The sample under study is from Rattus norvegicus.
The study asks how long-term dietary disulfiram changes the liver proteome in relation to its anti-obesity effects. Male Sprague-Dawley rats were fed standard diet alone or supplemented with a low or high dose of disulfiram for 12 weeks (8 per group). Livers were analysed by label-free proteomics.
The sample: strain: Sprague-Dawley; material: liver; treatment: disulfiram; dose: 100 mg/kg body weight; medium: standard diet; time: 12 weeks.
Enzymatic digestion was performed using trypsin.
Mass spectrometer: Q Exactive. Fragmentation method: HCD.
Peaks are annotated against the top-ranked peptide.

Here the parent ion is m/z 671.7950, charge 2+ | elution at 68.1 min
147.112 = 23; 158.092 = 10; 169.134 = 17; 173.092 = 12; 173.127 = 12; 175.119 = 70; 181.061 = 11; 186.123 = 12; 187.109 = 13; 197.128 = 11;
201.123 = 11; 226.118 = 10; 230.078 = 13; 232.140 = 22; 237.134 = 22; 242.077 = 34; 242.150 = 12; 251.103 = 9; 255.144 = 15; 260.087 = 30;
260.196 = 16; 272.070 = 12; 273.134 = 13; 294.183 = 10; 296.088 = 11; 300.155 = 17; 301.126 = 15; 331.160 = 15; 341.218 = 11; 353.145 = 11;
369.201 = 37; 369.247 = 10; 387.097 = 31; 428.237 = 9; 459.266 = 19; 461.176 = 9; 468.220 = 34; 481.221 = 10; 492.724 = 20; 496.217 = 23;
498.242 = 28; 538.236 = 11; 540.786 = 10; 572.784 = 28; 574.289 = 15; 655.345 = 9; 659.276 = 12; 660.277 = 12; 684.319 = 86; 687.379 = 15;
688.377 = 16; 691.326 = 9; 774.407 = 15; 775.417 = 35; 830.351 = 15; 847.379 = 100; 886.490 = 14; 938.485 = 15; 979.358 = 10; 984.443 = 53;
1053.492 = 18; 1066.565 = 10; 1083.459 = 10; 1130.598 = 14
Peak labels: 175.119 [y1+ +R], 232.140 [y2+ +G], 369.201 [y3+ +H], 498.242 [y4+ +E], 684.319 [y5+ +W], 847.379 [y6+ +Y], 984.443 [y7+ +H], 492.724 [y7++], 260.087 [b3+ +GSD], 496.217 [b5+ +VH], 659.276 [b6+ +Y], 158.092 [y1-NH3+], 830.351 [y6-NH3+], 242.077 [b3-H2O+], 468.220 [a5+], 237.134 [internal VH]
Putative peptide: GSDVHYWEHGR (confidence 0.90)
Mods: none
Calculated mass: 1341.5850 Da
Neutral mass: 1341.575 Da
Residues the ladder does not order: G1-D3